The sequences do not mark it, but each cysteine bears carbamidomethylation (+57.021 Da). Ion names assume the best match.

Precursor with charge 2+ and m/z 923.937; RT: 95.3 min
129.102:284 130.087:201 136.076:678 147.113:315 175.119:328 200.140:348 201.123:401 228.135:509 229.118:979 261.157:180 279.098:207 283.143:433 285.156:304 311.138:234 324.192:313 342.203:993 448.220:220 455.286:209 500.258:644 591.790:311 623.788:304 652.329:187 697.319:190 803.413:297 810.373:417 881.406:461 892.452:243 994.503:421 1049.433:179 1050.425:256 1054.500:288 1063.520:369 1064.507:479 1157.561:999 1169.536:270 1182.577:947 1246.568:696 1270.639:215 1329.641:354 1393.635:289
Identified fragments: 136.08 is imm Y; 175.12 is y1+; 200.14 is a2+; 228.14 is b2+; 285.16 is b3+; 448.22 is b4+; 500.26 is y5+; 803.41 is y8+; 810.37 is y15++; 1169.54 is y11+
Proposed peptide: NLGYMVDNHGFVPNGGR - 0.99
PTMs: none; Formula: C80H119N25O24S; Calculated mass: 1845.8581 Da; Matched intensity: 25%; Precursor neutral mass: 1845.859 Da

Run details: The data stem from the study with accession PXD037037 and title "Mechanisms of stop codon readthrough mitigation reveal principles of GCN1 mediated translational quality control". Species in the dataset: Caenorhabditis elegans and Homo sapiens. enzyme=trypsin. Which instrument and fragmentation? Q Exactive HF and HCD.